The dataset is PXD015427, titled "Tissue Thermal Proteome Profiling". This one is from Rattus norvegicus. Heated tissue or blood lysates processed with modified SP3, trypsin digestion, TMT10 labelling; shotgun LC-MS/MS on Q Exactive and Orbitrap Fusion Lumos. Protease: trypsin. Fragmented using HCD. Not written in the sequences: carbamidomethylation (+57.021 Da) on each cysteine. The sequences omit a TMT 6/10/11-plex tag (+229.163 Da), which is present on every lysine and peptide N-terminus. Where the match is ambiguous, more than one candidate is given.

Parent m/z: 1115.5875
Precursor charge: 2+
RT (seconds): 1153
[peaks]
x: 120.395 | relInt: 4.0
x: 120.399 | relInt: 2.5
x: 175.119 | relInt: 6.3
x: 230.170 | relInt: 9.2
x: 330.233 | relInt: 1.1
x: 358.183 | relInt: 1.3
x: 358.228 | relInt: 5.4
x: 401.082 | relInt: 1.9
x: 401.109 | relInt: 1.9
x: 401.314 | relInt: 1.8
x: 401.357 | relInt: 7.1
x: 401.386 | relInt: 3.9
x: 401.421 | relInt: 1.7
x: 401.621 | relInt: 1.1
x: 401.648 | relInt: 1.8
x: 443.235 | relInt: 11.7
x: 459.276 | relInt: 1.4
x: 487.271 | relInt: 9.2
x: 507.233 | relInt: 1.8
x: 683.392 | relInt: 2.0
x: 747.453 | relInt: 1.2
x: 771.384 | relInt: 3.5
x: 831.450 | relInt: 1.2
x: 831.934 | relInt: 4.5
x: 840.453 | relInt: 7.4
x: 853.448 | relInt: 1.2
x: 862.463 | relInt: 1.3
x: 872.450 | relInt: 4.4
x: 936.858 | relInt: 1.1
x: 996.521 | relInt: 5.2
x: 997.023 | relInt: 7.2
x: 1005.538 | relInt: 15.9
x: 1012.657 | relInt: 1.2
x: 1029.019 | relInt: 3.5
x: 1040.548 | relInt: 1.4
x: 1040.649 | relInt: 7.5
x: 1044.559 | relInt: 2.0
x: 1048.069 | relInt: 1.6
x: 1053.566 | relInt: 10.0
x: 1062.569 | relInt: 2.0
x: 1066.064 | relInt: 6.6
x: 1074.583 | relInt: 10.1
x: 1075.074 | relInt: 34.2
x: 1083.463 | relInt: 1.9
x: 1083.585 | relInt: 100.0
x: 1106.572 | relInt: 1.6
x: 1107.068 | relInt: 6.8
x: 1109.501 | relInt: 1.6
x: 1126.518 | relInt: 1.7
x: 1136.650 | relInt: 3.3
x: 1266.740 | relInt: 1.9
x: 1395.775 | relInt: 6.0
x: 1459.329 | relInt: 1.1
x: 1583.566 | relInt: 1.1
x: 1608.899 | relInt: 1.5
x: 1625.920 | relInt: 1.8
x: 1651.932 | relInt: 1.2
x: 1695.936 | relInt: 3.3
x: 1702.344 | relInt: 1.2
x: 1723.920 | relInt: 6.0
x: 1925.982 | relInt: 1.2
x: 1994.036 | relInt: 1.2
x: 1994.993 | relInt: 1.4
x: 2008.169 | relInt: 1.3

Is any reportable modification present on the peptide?
Yes. On the peptide: oxidation on M12.

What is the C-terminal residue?
Arginine (R)

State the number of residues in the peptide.
15 residues.

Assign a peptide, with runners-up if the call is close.
QEPVKPEEGRDM(ox)ANR [high]

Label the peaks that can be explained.
y1 at 175.12, y4 at 507.23, y13^2 at 872.45, b1 at 358.23, b2 at 487.27, b4 at 683.39, b5 at 1040.65, b7 at 1266.74, b8 at 1395.78, b10 at 1608.90, b11 at 1723.92, b11^2 at 862.46, y4-64 at 443.24, y7-64 at 771.38, y10-64 at 1126.52, y13-64^2 at 840.45, a1 at 330.23, a2 at 459.28, a5 at 1012.66, a11 at 1695.94, precursor-64^2 at 1083.59, precursor-18^2 at 1106.57, precursor-17^2 at 1107.07, whole tag at 230.17

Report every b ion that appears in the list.
b1, b2, b4, b5, b7, b8, b10 and b11.